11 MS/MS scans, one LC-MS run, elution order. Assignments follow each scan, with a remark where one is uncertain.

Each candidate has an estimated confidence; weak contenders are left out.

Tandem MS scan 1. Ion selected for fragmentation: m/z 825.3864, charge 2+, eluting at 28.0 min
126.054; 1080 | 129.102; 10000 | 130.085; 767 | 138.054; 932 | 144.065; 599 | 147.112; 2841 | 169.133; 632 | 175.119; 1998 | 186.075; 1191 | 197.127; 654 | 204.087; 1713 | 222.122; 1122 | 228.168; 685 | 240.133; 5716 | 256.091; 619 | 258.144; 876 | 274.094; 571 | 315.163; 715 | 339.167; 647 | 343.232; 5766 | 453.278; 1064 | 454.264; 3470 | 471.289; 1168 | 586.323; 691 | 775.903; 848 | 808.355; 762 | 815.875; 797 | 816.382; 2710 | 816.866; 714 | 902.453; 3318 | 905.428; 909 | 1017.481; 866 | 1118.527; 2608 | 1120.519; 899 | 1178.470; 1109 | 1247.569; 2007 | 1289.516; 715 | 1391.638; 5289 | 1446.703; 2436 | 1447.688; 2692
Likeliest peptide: EKGSETDSTQDQPVK isolated at M+1 (0.99)
What each peak is: 129.102 y1-H2O, 130.085 y1-NH3, 147.112 y1, 169.133 internal PV-CO, 197.127 internal PV, 228.168 y2-H2O, 240.133 b2-H2O, 258.144 b2, 315.163 b3, 343.232 y3, 453.278 y4-H2O, 454.264 y4-NH3, 471.289 y4, 586.323 y5, 815.875 precursor-H2O++, 816.382 precursor-H2O++ M+1, 902.453 y8, 1017.481 y9, 1118.527 y10, 1178.470 b11, 1247.569 y11, 1289.516 b12-NH3

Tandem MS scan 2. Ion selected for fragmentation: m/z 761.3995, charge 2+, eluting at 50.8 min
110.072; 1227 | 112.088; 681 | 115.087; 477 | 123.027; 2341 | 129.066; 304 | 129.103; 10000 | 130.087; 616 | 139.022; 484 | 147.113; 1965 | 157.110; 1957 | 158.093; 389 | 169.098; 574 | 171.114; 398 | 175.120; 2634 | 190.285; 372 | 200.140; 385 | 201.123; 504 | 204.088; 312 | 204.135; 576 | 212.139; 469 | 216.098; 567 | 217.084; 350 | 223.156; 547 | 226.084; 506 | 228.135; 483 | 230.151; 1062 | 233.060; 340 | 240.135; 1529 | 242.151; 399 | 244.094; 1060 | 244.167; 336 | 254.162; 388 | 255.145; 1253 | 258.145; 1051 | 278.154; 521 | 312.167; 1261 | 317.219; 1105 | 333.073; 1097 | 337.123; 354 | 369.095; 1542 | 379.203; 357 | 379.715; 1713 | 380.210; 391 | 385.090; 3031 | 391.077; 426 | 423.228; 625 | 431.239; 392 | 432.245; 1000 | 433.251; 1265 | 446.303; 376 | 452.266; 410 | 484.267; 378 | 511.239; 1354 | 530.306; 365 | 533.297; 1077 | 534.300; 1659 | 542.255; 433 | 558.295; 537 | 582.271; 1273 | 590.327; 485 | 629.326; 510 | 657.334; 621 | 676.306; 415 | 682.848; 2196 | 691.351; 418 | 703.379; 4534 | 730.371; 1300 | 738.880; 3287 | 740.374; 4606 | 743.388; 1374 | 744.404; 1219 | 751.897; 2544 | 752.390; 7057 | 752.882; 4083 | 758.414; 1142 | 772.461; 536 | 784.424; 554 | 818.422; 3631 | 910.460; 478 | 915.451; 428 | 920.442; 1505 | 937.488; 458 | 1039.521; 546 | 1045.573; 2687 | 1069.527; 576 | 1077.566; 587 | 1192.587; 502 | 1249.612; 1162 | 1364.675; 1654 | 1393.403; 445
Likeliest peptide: RPPTPGPDTSVSGPR isolated at M+1 (0.99)
What each peak is: 112.088 imm R-NH3, 157.110 y1-H2O, 158.093 y1-NH3, 175.120 y1, 254.162 b2, 255.145 y2-NH3, 312.167 y3-NH3, 452.266 b4, 682.848 y14++, 703.379 b7, 751.897 precursor-H2O++, 752.390 precursor-NH3++, 818.422 b8, 915.451 y9, 1069.527 y11, 1192.587 b12, 1249.612 b13, 1364.675 y14

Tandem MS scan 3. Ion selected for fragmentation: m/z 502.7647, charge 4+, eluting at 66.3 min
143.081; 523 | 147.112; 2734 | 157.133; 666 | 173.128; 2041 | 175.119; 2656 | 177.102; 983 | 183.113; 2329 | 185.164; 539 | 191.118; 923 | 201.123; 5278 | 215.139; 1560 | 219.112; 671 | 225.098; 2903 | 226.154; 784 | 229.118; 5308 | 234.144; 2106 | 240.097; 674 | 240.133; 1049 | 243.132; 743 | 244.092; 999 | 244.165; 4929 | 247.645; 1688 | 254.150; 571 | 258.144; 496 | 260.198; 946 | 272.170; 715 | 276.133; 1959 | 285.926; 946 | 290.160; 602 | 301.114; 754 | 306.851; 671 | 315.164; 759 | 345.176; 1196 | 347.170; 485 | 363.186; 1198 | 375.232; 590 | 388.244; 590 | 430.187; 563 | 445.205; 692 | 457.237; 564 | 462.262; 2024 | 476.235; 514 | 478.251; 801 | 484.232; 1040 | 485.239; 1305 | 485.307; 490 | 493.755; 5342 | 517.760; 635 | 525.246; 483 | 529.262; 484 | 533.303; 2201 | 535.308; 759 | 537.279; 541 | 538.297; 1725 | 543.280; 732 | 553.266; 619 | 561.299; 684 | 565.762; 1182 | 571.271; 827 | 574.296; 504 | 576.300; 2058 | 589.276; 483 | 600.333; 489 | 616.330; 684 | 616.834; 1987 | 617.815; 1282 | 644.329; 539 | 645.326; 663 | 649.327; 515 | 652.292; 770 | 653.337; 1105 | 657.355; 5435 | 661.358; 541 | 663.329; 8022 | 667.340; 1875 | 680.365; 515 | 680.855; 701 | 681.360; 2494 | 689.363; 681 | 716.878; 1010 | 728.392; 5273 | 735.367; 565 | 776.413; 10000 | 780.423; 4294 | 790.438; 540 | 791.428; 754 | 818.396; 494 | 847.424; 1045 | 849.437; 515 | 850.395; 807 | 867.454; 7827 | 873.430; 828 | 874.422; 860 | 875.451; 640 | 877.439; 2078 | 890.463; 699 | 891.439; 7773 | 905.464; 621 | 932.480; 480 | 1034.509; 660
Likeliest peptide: EKTETLASLEDTKQTNAK isolated at M+1 (0.90)
What each peak is: 147.112 y1, 201.123 y2-NH3, 240.133 b2-H2O, 258.144 b2, 315.164 y3-NH3, 478.251 b9-H2O++, 517.760 y9++, 543.280 y5-H2O, 561.299 y5, 571.271 b5-H2O, 574.296 y10++, 589.276 b5, 617.815 y11++, 644.329 y12-H2O++, 653.337 y12++, 790.438 y7, 875.451 y16++, 905.464 y8, 1034.509 y9

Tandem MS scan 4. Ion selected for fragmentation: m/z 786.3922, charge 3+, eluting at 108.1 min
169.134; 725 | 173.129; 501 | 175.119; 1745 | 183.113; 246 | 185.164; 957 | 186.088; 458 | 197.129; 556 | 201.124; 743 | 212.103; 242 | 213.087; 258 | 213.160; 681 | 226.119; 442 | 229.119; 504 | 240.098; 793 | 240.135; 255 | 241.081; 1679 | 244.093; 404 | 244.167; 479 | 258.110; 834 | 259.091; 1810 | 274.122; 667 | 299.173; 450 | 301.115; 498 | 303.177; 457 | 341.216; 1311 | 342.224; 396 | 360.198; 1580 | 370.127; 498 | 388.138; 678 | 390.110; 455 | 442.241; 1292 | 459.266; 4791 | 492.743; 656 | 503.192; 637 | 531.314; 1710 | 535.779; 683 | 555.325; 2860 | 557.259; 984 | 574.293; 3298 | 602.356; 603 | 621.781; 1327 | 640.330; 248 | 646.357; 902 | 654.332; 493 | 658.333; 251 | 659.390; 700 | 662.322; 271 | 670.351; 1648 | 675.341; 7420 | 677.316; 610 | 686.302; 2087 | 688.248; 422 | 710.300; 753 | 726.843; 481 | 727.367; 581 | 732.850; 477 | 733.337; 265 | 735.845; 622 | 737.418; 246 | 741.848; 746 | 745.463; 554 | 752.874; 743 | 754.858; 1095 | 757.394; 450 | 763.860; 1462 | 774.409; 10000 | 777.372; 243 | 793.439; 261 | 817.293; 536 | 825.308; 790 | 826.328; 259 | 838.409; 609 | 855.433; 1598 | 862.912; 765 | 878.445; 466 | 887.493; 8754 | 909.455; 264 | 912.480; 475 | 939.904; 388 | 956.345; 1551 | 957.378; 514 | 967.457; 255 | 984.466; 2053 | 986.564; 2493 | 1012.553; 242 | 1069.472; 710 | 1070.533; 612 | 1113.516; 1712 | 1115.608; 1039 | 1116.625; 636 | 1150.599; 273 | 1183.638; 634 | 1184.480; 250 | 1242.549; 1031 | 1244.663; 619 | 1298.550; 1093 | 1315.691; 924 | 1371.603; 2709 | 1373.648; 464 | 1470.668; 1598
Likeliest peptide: KGQGALN(+0.98)GQEEEEVIVTDVGQR (0.99)
What each peak is: 173.129 internal VT-CO, 175.119 y1, 183.113 internal VT-H2O, 185.164 internal VI-CO, 186.088 internal GQ, 201.124 internal VT, 213.160 internal VI, 229.119 internal LN(+0.98), 240.098 internal QE-H2O, 241.081 internal EE-H2O, 258.110 internal QE, 259.091 internal EE, 301.115 internal N(+0.98)GQ, 303.177 y2, 360.198 y3, 442.241 b5, 459.266 y4, 492.743 b10++, 555.325 b6, 557.259 b11++, 574.293 y5, 621.781 b12++, 670.351 b7, 675.341 y6, 686.302 b13++, 727.367 b8, 735.845 b14++, 774.409 y7, 838.409 b9-NH3, 855.433 b9, 887.493 y8, 967.457 b10-NH3, 984.466 b10, 986.564 y9, 1113.516 b11, 1115.608 y10, 1242.549 b12, 1371.603 b13, 1470.668 b14

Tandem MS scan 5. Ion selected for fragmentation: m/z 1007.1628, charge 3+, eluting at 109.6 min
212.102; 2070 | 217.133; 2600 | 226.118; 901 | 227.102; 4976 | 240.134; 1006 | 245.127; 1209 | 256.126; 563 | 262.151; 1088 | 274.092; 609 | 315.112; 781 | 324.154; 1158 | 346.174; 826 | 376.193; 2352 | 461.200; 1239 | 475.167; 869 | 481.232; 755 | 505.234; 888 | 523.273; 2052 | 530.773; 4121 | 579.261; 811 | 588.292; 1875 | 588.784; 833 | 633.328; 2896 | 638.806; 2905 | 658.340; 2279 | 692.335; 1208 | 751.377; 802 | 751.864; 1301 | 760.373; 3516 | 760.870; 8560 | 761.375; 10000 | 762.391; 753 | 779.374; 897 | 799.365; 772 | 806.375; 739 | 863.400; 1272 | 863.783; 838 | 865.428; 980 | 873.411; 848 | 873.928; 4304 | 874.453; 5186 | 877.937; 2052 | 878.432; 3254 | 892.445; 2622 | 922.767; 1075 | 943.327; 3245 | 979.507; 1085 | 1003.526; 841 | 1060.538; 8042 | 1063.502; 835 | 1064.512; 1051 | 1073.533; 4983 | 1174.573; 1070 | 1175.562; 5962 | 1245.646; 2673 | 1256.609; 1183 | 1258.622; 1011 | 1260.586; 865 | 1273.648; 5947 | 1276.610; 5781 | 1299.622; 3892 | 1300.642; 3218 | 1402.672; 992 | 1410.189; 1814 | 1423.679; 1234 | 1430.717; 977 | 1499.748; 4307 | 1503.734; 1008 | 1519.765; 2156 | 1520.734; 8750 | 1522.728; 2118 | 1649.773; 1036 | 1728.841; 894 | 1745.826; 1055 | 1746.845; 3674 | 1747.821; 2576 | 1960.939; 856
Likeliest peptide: VTPSQEHLNGPLPEPFTN(+0.98)GEIQKENSR (0.99)
What each peak is: 227.102 internal PE, 245.127 y2-NH3, 262.151 y2, 324.154 internal PEP, 346.174 internal PFT, 376.193 y3, 461.200 internal PFTN(+0.98), 505.234 y4, 530.773 y9++, 588.292 y10++, 633.328 y5, 638.806 y11++, 692.335 internal PSQEHL, 751.377 a7, 751.864 y13-H2O++, 760.870 y13++, 761.375 y6, 779.374 b7, 873.928 y15++, 874.453 b8-H2O, 892.445 b8, 1003.526 y8, 1060.538 y9, 1063.502 b10, 1064.512 y19++, 1175.562 y10, 1256.609 b12-NH3, 1258.622 y11-H2O, 1273.648 b12, 1276.610 y11, 1410.189 y25++, 1423.679 y12, 1499.748 b14, 1503.734 y13-NH3, 1520.734 y13, 1649.773 y14, 1728.841 y15-H2O, 1746.845 y15

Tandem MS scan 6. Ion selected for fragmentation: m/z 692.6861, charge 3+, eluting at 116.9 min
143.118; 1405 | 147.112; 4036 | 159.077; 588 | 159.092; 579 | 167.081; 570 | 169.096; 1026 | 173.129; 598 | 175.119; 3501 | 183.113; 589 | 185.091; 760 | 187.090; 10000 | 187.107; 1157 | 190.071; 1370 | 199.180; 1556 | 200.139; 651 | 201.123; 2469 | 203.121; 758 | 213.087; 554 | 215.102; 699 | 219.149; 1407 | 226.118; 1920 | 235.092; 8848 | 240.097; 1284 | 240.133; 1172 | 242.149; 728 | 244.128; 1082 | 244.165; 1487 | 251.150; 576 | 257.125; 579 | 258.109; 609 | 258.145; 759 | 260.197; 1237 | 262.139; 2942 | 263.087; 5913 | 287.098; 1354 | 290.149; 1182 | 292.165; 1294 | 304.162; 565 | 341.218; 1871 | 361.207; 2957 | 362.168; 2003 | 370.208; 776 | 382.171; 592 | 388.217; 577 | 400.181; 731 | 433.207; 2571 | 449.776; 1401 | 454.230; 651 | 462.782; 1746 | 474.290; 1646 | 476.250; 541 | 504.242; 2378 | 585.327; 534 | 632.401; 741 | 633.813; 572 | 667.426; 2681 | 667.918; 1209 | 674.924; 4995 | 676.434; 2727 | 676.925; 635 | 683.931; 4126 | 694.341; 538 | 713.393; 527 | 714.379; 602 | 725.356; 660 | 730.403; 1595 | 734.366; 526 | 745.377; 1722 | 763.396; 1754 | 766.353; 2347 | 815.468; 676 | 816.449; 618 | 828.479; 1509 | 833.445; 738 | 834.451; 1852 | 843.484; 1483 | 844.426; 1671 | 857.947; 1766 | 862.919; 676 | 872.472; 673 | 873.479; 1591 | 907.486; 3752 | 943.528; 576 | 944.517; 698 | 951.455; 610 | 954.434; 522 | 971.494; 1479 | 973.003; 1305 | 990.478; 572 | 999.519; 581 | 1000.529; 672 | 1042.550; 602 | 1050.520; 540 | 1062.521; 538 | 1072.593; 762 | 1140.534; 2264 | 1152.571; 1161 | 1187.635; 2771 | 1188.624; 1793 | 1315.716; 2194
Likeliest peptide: MMVGN(+0.98)NLKDTQLQQIVDK (0.55) / MMVGNN(+0.98)LKDTQLQQIVDK (0.45)
The doubt is over which residue is modified.
What each peak is, assuming the first: 147.112 y1, 235.092 a2, 244.128 y2-H2O, 262.139 y2, 263.087 b2, 287.098 internal GN(+0.98)N, 341.218 internal QIV, 361.207 y3, 370.208 internal QLQ, 400.181 internal GN(+0.98)NL, 474.290 y4, 585.327 y5-NH3, 730.403 y6, 843.484 y7, 857.947 y15++, 907.486 y16++, 973.003 y17++, 1072.593 y9, 1187.635 y10, 1315.716 y11

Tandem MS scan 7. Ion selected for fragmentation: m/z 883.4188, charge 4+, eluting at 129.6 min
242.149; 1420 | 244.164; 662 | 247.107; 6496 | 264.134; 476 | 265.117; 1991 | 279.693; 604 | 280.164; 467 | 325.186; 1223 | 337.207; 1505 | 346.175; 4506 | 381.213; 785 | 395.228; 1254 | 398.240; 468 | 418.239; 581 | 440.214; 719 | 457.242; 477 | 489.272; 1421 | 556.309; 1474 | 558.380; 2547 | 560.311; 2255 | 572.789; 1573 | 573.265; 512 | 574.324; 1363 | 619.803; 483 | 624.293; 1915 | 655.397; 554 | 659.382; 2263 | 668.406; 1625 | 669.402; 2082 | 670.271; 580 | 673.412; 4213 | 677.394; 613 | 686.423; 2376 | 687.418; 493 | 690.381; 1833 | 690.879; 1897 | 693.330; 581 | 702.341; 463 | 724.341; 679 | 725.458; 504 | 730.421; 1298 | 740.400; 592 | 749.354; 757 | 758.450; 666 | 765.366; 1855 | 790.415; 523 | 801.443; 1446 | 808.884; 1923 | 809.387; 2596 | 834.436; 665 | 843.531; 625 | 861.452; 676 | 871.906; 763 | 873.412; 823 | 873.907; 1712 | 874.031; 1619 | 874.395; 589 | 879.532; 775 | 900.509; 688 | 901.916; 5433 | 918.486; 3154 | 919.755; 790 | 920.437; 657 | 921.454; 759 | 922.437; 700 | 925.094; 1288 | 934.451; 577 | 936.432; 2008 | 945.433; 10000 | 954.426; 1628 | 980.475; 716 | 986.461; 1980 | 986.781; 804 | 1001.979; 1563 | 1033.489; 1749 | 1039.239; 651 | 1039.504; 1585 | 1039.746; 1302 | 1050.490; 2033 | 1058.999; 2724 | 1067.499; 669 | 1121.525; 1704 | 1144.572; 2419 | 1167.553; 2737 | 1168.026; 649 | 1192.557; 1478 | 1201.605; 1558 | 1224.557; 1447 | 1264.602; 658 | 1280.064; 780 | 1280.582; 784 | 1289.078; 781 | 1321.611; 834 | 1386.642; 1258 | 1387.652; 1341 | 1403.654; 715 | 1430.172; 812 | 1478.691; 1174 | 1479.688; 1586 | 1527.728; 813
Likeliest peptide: YTVPLPSPVQDSENLSGESGSFYEGTDDKVRR isolated at M+1 (0.85) / YTVPLPSPVQ(+0.98)DSENLSGESGSFYEGTDDKVRR (0.05)
Deamidation and a 13C precursor both add about 1 Da.
What each peak is, assuming the first: 247.107 b2-H2O, 265.117 b2, 279.693 y4++, 325.186 internal PVQ, 337.207 y5++, 346.175 b3-H2O, 381.213 internal PSPV, 395.228 internal PLPS, 440.214 internal PVQD, 556.309 b5-H2O, 558.380 y4, 574.324 b5, 619.803 y10++, 655.397 y5-H2O, 673.412 y5, 740.400 b7-H2O, 749.354 y20+++, 765.366 y13++, 808.884 y14++, 809.387 y14++ M+1, 873.412 y15++, 873.907 y15++ M+1, 901.916 y16++, 936.432 y17-H2O++, 945.433 y17++, 1001.979 y18++, 1050.490 y19-NH3++, 1058.999 y19++, 1224.557 y22++, 1280.064 y23-NH3++, 1386.642 y25++, 1430.172 y26++, 1478.691 y27++, 1527.728 b14

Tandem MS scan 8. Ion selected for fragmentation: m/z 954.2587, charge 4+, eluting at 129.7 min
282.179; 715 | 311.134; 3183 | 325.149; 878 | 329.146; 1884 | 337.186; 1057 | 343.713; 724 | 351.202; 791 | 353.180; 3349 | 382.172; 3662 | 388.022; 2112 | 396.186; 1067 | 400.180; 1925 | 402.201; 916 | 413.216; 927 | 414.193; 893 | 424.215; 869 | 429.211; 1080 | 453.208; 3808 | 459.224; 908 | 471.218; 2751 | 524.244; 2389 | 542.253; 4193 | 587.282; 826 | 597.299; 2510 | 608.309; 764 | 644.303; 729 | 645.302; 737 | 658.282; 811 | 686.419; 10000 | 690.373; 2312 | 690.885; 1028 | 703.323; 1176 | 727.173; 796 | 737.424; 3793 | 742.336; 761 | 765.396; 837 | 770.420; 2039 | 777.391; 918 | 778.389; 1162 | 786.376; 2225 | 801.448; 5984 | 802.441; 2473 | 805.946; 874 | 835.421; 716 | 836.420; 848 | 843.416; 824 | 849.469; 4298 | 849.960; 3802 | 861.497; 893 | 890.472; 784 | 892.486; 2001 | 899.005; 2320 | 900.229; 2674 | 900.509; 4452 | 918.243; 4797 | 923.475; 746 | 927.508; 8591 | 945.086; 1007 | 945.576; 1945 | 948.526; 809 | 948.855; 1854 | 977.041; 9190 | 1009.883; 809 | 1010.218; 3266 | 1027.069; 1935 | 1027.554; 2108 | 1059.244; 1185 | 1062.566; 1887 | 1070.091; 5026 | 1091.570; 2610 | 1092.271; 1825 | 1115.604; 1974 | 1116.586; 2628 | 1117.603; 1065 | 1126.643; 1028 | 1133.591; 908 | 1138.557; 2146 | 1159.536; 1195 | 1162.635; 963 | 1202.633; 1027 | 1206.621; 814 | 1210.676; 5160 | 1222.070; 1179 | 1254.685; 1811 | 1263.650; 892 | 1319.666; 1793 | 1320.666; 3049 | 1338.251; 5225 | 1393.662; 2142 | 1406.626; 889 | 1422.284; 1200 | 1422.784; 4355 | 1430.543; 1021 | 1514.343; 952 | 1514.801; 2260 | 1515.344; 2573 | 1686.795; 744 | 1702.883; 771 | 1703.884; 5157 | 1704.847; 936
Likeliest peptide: EQAAAAPFPSPAPASPAISVVGVSAGGHTLGRPPPAQVPR isolated at M+1 (0.90)
What each peak is: 282.179 internal PAI, 311.134 b3-H2O, 329.146 b3, 337.186 internal PAPA, 353.180 internal PSPA, 382.172 b4-H2O, 400.180 b4, 413.216 internal APFP, 429.211 internal PFPS, 453.208 b5-H2O, 471.218 b5, 524.244 b6-H2O, 542.253 b6, 597.299 internal PFPSPA, 770.420 y15++, 786.376 b8, 805.946 y16++, 849.469 y17++, 861.497 y8, 890.472 y18-NH3++, 892.486 y28+++, 899.005 y18++, 927.508 y19++, 948.526 y30+++, 948.855 y30+++ M+1, 977.041 y20++, 1009.883 y32+++, 1010.218 y32+++ M+1, 1070.091 y22++, 1126.643 y23++, 1138.557 b12, 1210.676 y25++, 1338.251 y28++, 1393.662 b15, 1422.284 y30++, 1422.784 y30++ M+1, 1514.343 y32++

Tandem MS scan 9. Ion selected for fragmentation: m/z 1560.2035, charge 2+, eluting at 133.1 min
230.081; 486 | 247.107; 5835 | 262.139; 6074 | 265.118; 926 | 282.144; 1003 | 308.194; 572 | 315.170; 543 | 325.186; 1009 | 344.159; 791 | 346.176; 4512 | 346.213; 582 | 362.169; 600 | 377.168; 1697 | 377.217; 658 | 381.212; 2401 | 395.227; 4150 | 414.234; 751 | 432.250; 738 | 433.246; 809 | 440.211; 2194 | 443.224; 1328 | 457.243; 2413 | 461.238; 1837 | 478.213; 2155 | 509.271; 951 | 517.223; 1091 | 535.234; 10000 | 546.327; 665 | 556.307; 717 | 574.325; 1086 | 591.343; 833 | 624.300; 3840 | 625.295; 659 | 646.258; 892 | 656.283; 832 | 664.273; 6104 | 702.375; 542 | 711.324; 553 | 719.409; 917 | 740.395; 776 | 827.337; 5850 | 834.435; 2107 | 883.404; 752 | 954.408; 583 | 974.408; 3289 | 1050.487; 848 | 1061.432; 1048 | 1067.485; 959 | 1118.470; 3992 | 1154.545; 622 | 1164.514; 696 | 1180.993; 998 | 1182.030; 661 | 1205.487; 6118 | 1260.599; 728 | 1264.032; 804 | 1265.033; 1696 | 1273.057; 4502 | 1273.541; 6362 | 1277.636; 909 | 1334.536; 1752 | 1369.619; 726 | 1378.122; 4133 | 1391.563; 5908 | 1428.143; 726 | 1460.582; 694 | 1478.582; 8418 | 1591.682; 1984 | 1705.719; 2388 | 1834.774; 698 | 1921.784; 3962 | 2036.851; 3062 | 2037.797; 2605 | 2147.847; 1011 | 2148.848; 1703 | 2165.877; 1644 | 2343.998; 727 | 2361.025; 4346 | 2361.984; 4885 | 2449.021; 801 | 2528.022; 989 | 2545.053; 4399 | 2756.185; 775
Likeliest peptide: YTVPLPSPVQDSENLSGESGSFYEGTDDK isolated at M+1 (0.85)
What each peak is: 247.107 b2-H2O, 262.139 y2, 265.118 b2, 282.144 internal PSP, 308.194 internal PLP, 325.186 internal PVQ, 346.176 b3-H2O, 377.168 y3, 381.212 internal PSPV, 395.227 internal PLPS, 433.246 a4, 440.211 internal PVQD, 443.224 b4-H2O, 461.238 b4, 478.213 y4, 509.271 internal PSPVQ, 517.223 y5-H2O, 535.234 y5, 546.327 a5, 556.307 b5-H2O, 574.325 b5, 624.300 internal PSPVQD, 646.258 y6-H2O, 656.283 internal PVQDSE, 664.273 y6, 740.395 b7-H2O, 827.337 y7, 974.408 y8, 1061.432 y9, 1118.470 y10, 1180.993 y22++, 1205.487 y11, 1264.032 y24-H2O++, 1273.057 y24++, 1334.536 y12, 1369.619 y26-NH3++, 1378.122 y26++, 1391.563 y13, 1460.582 y14-H2O, 1478.582 y14, 1591.682 y15, 1705.719 y16, 1834.774 y17, 1921.784 y18, 2036.851 y19, 2147.847 y20-NH3, 2148.848 y20-NH3 M+1, 2343.998 y22-NH3, 2361.025 y22, 2528.022 y24-NH3, 2545.053 y24

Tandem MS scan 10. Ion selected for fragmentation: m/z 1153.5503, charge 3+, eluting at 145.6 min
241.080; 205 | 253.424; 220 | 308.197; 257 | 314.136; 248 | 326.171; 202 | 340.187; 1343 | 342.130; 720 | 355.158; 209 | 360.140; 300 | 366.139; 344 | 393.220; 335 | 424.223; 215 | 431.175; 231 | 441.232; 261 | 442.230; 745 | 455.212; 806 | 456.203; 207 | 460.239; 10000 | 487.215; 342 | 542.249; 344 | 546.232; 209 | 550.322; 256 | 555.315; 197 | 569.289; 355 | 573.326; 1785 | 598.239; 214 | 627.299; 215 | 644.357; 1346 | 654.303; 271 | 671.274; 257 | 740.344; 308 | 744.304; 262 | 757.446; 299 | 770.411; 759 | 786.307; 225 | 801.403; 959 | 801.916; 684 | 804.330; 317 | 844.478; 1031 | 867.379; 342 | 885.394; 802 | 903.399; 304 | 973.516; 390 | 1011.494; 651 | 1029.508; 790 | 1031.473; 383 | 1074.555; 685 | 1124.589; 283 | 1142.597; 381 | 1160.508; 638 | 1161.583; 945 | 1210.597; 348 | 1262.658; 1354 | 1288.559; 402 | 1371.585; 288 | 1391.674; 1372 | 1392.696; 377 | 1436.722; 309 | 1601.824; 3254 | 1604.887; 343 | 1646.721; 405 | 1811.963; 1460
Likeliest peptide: EETLSEDVQEGATGAEPLPLETSTESLALPESK isolated at M+1 (0.98)
What each peak is: 241.080 b2-H2O, 308.197 internal PLP, 314.136 internal PES, 340.187 internal EPL, 342.130 b3-H2O, 355.158 internal GAEP, 360.140 b3, 431.175 internal SEDV, 441.232 internal PLET, 442.230 y4-H2O, 455.212 b4-H2O, 460.239 y4, 542.249 b5-H2O, 550.322 internal PLPLE, 555.315 y5-H2O, 573.326 y5, 644.357 y6, 757.446 y7, 786.307 b7-H2O, 801.403 y15++, 804.330 b7, 844.478 y8, 885.394 b8-H2O, 903.399 b8, 973.516 y9, 1031.473 b9, 1074.555 y10, 1160.508 b10, 1161.583 y11, 1262.658 y12, 1288.559 b12, 1371.585 b13-H2O, 1391.674 y13, 1601.824 y15, 1646.721 b16, 1811.963 y17

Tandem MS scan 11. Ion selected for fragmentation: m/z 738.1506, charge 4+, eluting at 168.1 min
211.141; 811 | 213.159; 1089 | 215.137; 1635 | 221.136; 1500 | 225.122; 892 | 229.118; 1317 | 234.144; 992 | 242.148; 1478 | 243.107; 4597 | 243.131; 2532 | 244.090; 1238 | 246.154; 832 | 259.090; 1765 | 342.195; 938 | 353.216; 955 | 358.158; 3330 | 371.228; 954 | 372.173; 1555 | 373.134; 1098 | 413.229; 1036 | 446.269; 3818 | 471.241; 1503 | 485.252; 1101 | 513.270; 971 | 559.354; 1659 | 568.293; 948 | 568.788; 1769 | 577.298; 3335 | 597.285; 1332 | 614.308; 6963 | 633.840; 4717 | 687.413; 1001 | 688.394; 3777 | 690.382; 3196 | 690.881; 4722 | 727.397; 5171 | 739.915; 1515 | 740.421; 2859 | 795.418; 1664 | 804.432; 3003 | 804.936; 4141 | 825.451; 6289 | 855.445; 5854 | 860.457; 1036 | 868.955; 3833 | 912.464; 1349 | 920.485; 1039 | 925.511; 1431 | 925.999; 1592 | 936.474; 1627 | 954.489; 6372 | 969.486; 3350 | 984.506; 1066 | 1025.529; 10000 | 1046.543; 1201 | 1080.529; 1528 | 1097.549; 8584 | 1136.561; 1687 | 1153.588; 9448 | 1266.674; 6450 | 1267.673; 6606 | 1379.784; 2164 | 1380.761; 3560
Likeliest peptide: KLEDQLQGGQLEEVILQAEHELSLAR isolated at M+3 (0.99)
What each peak is: 213.159 internal VI, 215.137 internal LE-CO, 225.122 internal LE-H2O, 229.118 internal EV, 242.148 internal QL, 243.107 internal QGG, 243.131 internal LE, 244.090 internal DQ, 246.154 y2, 259.090 internal EE, 353.216 b3-H2O, 358.158 internal LED, 371.228 b3, 372.173 internal LEE, 373.134 internal EDQ, 413.229 y7++, 446.269 y4, 471.241 internal LEEV, 485.252 b9++, 513.270 y9++, 559.354 y5, 568.293 y10-H2O++, 568.788 y10-NH3++, 577.298 y10++, 597.285 b5-NH3, 614.308 b5, 633.840 y11++, 688.394 y6, 690.382 y12++, 690.881 y12++ M+1, 727.397 b6, 739.915 y13++, 740.421 y13++ M+1, 804.432 y14++, 804.936 y14++ M+1, 825.451 y7, 855.445 b7, 868.955 y15++, 912.464 b8, 925.511 y16++, 936.474 y8-H2O, 954.489 y8, 969.486 b9, 1025.529 y9, 1046.543 y19++, 1080.529 b10-NH3, 1097.549 b10, 1136.561 y10-NH3, 1153.588 y10, 1266.674 y11, 1267.673 y11 M+1

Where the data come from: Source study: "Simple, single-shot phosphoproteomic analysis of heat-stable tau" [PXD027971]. Species listed for the study: Macaca mulatta and Rattus norvegicus. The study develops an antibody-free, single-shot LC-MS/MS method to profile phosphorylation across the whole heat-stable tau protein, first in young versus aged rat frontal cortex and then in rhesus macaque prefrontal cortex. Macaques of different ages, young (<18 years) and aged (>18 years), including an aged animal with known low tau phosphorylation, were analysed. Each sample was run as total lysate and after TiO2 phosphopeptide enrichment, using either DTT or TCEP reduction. Proteolysis was carried out with trypsin. Instrument used: Q Exactive.